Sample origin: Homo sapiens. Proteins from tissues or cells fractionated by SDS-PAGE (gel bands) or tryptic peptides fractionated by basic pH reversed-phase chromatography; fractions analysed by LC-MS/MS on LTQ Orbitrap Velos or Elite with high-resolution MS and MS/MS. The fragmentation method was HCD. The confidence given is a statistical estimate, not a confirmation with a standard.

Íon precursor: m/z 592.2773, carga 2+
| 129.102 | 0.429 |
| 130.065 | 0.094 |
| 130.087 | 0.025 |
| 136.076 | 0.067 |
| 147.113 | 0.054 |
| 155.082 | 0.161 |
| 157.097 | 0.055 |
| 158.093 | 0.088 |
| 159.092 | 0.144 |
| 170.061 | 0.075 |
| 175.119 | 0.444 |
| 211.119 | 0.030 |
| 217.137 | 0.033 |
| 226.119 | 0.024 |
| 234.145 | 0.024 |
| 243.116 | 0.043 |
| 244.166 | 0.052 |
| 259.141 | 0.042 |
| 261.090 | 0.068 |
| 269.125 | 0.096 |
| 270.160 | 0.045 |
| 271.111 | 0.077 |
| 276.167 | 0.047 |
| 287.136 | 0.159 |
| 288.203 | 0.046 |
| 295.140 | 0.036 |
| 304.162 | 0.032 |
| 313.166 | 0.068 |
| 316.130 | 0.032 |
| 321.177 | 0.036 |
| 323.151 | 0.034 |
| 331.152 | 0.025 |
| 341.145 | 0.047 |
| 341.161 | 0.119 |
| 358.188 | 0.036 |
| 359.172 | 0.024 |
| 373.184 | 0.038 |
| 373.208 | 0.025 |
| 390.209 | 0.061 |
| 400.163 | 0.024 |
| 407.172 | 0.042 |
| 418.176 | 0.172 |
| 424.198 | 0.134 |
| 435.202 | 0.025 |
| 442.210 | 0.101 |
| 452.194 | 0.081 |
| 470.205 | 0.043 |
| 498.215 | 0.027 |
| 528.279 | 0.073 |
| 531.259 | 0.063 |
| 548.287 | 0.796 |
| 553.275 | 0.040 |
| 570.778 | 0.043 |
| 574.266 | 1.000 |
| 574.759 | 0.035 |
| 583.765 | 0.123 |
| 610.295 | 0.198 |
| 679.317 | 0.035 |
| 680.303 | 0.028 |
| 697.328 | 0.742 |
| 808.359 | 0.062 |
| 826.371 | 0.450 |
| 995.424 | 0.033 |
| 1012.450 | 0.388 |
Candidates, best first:
* [Carbamyl]-KWESGYNTR, 0.99
Elemental formula: C51H74N16O17 | Calculated mass: 1182.5418 Da | Error: -1.5 ppm | From protein: Lysozyme C (LYZ, P61626) | Residues: 51-59 | Stretches of unproven order: none
Peak annotations: 136.08 is imm Y, 158.09 is y1-NH3, 159.09 is imm W, 175.12 is y1, 259.14 is y2-NH3, 276.17 is y2, 316.13 is internal-WE, 341.16 is b2-NH3, 358.19 is b2, 373.18 is y3-NH3, 390.21 is y3, 470.21 is b3-NH3, 498.22 is y8-NH3^2, 553.28 is y4, 574.27 is b4, 583.77 is p-NH3^2, 610.30 is y5, 679.32 is y6-H2O, 680.30 is y6-NH3, 697.33 is y6, 808.36 is y7-H2O, 826.37 is y7, 995.42 is y8-NH3, 1012.45 is y8